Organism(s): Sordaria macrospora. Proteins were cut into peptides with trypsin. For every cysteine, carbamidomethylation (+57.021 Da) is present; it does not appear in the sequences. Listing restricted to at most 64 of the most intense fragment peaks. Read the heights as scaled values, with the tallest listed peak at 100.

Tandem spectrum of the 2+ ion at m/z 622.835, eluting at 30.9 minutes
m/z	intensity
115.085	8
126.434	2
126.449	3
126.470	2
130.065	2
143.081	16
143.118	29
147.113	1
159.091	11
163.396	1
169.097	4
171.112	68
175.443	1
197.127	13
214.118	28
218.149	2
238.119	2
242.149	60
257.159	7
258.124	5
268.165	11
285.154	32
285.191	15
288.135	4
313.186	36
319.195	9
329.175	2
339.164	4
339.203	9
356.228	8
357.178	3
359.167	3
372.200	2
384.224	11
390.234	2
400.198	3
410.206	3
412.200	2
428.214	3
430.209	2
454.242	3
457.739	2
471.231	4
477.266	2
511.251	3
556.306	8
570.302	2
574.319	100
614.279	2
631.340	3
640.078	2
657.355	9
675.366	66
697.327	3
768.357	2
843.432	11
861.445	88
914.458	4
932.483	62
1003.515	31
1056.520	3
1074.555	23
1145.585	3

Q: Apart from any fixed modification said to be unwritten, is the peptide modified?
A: No modifications to list.

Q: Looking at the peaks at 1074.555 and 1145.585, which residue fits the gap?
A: The difference is 71.030, which corresponds to alanine (A), residue mass 71.037.

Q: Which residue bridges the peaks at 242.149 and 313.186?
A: Gap 71.037: alanine (A), residue mass 71.037.

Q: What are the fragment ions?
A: 147.11 (y1), 218.15 (y2), 319.20 (y3), 390.23 (y4), 477.27 (y5), 574.32 (y6), 675.37 (y7), 861.45 (y8), 932.48 (y9), 1003.52 (y10), 1074.56 (y11), 1145.59 (y12), 171.11 (b2), 242.15 (b3), 313.19 (b4), 384.22 (b5), 570.30 (b6), 556.31 (y6-H2O), 657.36 (y7-H2O), 843.43 (y8-H2O), 457.74 (y9-H2O²⁺), 143.12 (a2), 285.19 (a4), 356.23 (a5), 115.09 (int(AA-CO)), 143.08 (int(AA)), 214.12 (int(AAA)), 258.12 (int(AW)), 285.15 (int(AAAA)), 288.14 (int(WT)), 357.18 (int(TPSA)), 400.20 (int(AAAW)), 428.21 (int(PSATA)), 430.21 (int(AAWT)), 159.09 (Imm-W)

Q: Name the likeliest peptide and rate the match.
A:
#1 VAAAAWTPSATAK - almost certain

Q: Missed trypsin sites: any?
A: None present.

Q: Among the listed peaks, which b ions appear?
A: b2, b3, b4, b5 and b6.

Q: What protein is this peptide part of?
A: Trehalose-6-phosphate phosphatase (SMACR_07606, A0A8S9A197), residues 469 to 481.